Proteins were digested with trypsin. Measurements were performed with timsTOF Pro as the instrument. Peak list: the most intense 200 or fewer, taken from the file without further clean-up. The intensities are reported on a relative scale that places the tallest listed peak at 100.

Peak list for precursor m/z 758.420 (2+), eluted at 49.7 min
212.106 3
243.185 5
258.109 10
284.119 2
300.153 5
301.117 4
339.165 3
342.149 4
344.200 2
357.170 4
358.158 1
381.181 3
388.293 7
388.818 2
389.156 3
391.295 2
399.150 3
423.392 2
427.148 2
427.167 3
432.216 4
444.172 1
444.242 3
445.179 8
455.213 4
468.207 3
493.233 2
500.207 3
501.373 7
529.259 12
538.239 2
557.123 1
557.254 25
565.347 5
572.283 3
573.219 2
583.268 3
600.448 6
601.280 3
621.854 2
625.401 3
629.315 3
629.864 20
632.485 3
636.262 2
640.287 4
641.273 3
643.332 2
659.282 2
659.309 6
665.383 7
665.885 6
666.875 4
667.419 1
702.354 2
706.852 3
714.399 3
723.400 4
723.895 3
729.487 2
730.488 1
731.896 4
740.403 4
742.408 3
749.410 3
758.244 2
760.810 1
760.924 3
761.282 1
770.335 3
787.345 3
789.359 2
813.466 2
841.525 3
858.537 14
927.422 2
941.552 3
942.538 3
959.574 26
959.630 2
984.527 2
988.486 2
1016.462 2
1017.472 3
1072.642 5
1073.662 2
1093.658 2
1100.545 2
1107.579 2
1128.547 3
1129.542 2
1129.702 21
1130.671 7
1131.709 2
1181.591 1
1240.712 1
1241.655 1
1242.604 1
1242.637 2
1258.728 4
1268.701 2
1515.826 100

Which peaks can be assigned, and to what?
ion	m/z
p	1515.83
y8	959.57
b6	557.25
y10	1129.70
y11++	629.86
y7	858.54
a6	529.26
b3	258.11
y4	501.37
y3	388.29
y12++	665.38
y12++ M+1	665.89
y5	600.45
y9	1072.64
y10++	565.35
int(EGI)	300.15
y11	1258.73
b7-H2O	640.29
p-H2O++	749.41
y13-NH3++	714.40
y8-H2O	941.55
b11	1128.55
b8	787.35
y8-NH3	942.54
a11	1100.55
y6	729.49
b11 M+1	1129.54
y6 M+1	730.49
int(EEV)	358.16
y11-H2O	1240.71
b5	444.17

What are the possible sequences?
ADAEGITEEVIIKK (confidence 99%)